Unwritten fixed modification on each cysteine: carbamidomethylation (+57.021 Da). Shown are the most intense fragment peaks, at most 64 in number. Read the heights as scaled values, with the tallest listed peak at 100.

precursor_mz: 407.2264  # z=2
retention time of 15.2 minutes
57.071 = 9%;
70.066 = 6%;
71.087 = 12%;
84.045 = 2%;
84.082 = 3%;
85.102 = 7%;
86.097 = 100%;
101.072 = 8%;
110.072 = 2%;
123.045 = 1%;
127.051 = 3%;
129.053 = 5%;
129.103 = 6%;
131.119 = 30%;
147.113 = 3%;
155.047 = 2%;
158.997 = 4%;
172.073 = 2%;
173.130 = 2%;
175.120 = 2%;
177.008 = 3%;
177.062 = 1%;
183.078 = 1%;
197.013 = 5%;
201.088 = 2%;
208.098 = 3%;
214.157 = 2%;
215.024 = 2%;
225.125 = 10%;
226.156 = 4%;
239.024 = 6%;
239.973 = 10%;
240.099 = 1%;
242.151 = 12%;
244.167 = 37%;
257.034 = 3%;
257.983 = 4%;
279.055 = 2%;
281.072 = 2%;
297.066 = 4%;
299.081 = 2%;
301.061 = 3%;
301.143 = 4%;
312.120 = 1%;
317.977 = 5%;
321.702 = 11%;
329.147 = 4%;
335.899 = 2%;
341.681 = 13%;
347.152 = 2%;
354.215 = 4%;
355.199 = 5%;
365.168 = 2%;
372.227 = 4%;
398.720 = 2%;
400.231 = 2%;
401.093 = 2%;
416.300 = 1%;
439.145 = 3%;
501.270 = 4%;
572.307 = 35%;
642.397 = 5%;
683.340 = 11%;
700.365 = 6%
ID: LQAEQPK 0.99
Modified residues: none | Molecular formula: C35H60N10O12 | Calculated mass: 812.4392 Da | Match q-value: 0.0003 | Measured neutral mass: 812.438 Da
Peaks accounted for:
y1 +K: 147.11
y2 +P: 244.17
y3 +Q: 372.23
y4 +E: 501.27
y5 +A: 572.31
y6 +Q: 700.37
b2 +LQ: 242.15
y1-H2O: 129.10
y2-H2O: 226.16
y3-H2O: 354.22
y3-NH3: 355.20
y6-NH3: 683.34
y6-H2O²⁺: 341.68
b2-NH3: 225.13
a2: 214.16
p-NH3²⁺: 398.72
int(AE-H2O): 183.08
int(AE): 201.09
int(QAE): 329.15
imm. P: 70.07
imm. E-H2O: 84.05
imm. K-NH3: 84.08
imm. L/I: 86.10
imm. Q: 101.07

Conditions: Protease for the digest: trypsin. Instrument: Q Exactive.